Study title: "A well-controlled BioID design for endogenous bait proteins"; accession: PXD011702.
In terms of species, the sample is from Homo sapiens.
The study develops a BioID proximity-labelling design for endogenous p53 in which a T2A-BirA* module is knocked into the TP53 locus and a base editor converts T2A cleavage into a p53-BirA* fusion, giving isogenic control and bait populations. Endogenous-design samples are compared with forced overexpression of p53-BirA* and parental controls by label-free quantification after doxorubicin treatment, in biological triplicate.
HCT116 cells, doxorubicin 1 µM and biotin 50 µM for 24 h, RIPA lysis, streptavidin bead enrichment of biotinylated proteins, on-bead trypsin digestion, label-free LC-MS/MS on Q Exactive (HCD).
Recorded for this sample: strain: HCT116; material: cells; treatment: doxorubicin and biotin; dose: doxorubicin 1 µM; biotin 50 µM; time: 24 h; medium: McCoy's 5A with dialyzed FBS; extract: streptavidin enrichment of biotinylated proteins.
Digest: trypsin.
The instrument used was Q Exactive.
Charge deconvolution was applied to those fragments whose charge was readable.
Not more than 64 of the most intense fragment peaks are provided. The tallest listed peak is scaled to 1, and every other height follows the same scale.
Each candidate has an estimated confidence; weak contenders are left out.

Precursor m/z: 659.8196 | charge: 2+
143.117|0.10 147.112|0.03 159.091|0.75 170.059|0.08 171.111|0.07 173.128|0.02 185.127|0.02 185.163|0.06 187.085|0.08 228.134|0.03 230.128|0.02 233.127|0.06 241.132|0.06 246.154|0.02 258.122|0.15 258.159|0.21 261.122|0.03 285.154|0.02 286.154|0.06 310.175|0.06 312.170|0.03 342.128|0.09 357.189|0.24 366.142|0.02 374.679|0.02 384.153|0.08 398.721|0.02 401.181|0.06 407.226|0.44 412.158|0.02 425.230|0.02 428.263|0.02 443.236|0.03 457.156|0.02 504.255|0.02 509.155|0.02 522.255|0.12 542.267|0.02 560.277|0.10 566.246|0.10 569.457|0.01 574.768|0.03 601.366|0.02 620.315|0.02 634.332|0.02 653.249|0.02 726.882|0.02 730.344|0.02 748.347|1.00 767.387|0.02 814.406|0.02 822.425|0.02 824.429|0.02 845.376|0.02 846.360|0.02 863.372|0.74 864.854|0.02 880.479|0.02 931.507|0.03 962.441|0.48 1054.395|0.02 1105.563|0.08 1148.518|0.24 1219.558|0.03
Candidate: VAWVDPEDPYK [0.99]
Elemental formula: C62H87N13O19; Explained intensity: 82%; Bonds covered: 9 of 10; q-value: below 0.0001; Organism: Homo sapiens; Precursor neutral mass: 1317.625 Da; Termini: one end was not made by the enzyme; Order taken from the database: P6-E7
Fragment assignments:
y(1) 147.112
y(2) 310.175
y(3) 407.226
y(4) 522.255
y(6) 748.347
y(6)++ 374.679
y(7) 863.372
y(8) 962.441
y(9) 1148.518
y(9)++ 574.768
y(10) 1219.558
b(2) 171.111
b(3) 357.189
y(6)-H2O 730.344
y(9)-NH3++ 566.246
a(2) 143.117
internal AW-CO 230.128
internal PY-CO 233.127
internal AW 258.122
internal WV-CO 258.159
internal PY 261.122
internal WV 286.154
internal DPE 342.128
internal WVD 401.181
internal DPED 457.156
imm W 159.091